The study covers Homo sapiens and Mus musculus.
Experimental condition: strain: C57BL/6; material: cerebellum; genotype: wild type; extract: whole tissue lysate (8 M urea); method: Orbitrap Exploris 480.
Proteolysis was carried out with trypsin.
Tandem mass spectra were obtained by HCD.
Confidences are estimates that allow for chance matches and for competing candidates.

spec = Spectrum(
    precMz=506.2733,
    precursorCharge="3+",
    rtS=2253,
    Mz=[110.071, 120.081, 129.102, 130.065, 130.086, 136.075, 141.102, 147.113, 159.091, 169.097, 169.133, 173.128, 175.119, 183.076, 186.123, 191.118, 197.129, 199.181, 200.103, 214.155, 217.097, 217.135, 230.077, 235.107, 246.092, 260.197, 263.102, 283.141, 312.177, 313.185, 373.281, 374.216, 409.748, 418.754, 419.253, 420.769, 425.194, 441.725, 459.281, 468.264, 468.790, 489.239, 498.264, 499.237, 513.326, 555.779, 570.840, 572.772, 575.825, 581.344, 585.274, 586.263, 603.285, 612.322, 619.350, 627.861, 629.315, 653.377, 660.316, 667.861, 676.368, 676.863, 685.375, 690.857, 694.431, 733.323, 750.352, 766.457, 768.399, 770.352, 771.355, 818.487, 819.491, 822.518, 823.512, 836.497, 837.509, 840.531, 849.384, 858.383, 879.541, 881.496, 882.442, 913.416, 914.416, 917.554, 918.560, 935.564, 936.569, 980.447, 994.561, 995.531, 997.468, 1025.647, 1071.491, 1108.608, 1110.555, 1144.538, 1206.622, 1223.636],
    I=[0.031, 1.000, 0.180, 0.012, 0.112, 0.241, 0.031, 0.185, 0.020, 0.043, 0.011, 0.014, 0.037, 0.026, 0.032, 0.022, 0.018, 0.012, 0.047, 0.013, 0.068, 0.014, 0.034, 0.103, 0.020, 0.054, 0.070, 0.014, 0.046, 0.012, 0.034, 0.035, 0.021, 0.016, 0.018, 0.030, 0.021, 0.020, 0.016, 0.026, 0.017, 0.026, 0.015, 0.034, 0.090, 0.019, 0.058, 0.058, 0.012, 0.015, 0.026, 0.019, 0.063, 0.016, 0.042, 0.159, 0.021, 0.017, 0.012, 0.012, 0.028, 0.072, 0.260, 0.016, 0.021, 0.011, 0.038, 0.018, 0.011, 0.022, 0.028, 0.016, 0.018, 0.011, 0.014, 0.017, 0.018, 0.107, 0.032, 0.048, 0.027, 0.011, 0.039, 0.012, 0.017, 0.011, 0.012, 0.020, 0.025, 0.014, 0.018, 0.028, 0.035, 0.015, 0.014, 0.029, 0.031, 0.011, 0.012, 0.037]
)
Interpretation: FDNDGKPRVDILK (confidence 99%)
PTMs: none
Error: -4.3 ppm
Matched intensity: 58%
Backbone bonds with an ion: 8 of 12
Cleavage: one end was not made by the enzyme
Order not shown by the fragments: G5-K6, P7-D10
Peak identities: [(147.113, "y1+"), (260.197, "y2+"), (373.281, "y3+"), (840.531, "y7+"), (420.769, "y7++"), (1025.647, "y9+"), (513.326, "y9++"), (570.840, "y10++"), (627.861, "y11++"), (685.375, "y12++"), (263.102, "b2+"), (1144.538, "b10+"), (572.772, "b10++"), (629.315, "b11++"), (129.102, "y1-H2O+"), (130.086, "y1-NH3+"), (822.518, "y7-H2O+"), (619.350, "y11-NH3++"), (676.368, "y12-H2O++"), (913.416, "b8-NH3+"), (235.107, "a2+"), (186.123, "internal GK"), (230.077, "internal DN"), (581.344, "internal PRVDI"), (120.081, "F immonium")]